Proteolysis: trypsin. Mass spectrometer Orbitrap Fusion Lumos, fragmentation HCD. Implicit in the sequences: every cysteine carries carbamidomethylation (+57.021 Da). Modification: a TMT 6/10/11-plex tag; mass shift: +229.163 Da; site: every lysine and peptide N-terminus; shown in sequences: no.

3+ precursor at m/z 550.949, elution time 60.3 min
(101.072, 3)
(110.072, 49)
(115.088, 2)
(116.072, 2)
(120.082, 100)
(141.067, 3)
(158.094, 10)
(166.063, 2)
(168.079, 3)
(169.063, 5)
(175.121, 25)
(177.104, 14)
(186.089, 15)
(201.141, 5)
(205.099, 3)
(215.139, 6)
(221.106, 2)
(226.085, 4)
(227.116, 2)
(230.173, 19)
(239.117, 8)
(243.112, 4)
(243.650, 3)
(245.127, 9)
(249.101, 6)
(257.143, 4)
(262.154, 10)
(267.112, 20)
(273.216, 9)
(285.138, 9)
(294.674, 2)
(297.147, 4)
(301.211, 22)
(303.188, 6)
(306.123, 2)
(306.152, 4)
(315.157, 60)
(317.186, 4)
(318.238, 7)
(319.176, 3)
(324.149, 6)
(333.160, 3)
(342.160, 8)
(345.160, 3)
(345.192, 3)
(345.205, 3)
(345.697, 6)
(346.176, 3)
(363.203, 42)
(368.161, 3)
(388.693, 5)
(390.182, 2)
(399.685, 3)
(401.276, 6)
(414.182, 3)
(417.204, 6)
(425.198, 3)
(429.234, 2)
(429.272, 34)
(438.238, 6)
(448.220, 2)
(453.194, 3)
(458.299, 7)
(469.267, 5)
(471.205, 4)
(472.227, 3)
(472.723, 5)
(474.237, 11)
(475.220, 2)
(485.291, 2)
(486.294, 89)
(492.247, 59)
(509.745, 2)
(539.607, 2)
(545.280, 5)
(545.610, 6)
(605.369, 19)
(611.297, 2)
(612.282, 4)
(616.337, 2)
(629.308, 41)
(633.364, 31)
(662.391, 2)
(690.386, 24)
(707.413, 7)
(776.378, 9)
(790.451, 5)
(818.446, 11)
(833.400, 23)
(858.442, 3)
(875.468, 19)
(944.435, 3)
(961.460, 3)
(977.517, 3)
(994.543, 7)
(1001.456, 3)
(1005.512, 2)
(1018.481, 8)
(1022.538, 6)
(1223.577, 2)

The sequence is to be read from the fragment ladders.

Neutral mass 1649.825 Da (precursor m/z 550.949, 3+).

y series from the C-terminal end, starting value H2O + H+ (19.018):
y1 175.121: +156.103 = R
y2 262.154: +87.033 = S
y3 363.203: +101.049 = T
y4 492.247: +129.044 = E
y5 629.308: +137.061 = H
y6 776.378: +147.070 = F
y7 833.400: +57.022 = G
y8 961.460: +128.060 = Q
y9 1018.481: +57.021 = G
From the end of the y ladder to the whole peptide (MH+): 632.35 = an unassigned stretch

b series, N-terminal end first, starting from the mass of a proton (1.007):
b1 301.211: +300.204 = A with the terminal +229.16
b2 429.272: +128.061 = Q
b3 486.294: +57.022 = G
b4 633.364: +147.070 = F
b5 690.386: +57.022 = G
b6 818.446: +128.060 = Q
b7 875.468: +57.022 = G
b8 1022.538: +147.070 = F

Matched to AQGFGQGFHETSR, 1649.811 Da calc.

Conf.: confident, 99%
Peaks accounted for: 101.072 is imm Q | 110.072 is imm H | 120.082 is imm F | 158.094 is y1-NH3 | 175.121 is y1 | 177.104 is int(GF-CO) | 186.089 is int(QG) | 205.099 is int(GF) | 230.173 is intact tag | 239.117 is int(HE-CO) | 243.112 is int(GQG) | 245.127 is y2-NH3 | 249.101 is int(HE-H2O) | 257.143 is int(FH-CO) | 262.154 is y2 | 267.112 is int(HE) | 273.216 is a1 | 285.138 is int(FH) | 301.211 is b1 | 306.152 is y5-H2O²⁺ | 315.157 is y5²⁺ | 333.160 is int(QGF) | 342.160 is int(GFH) | 345.192 is y3-H2O | 346.176 is y3-NH3 | 363.203 is y3 | 368.161 is int(HET) | 388.693 is y6²⁺ | 390.182 is int(QGFG) | 401.276 is a2 | 414.182 is int(FHE) | 417.204 is y7²⁺ | 429.272 is b2 | 458.299 is a3 | 469.267 is b3-NH3 | 471.205 is int(GFHE) | 472.227 is y8-H2O²⁺ | 472.723 is y8-NH3²⁺ | 474.237 is y4-H2O | 475.220 is y4-NH3 | 486.294 is b3 | 492.247 is y4 | 509.745 is y9²⁺ | 545.280 is prec-NH3³⁺ | 545.610 is prec-NH3³⁺+i | 605.369 is a4 | 611.297 is y5-H2O | 612.282 is y5-NH3 | 616.337 is b4-NH3 | 629.308 is y5 | 633.364 is b4 | 662.391 is a5 | 690.386 is b5 | 776.378 is y6 | 790.451 is a6 | 818.446 is b6 | 833.400 is y7 | 858.442 is b7-NH3 | 875.468 is b7 | 944.435 is y8-NH3 | 961.460 is y8 | 994.543 is a8 | 1001.456 is y9-NH3 | 1005.512 is b8-NH3 | 1018.481 is y9 | 1022.538 is b8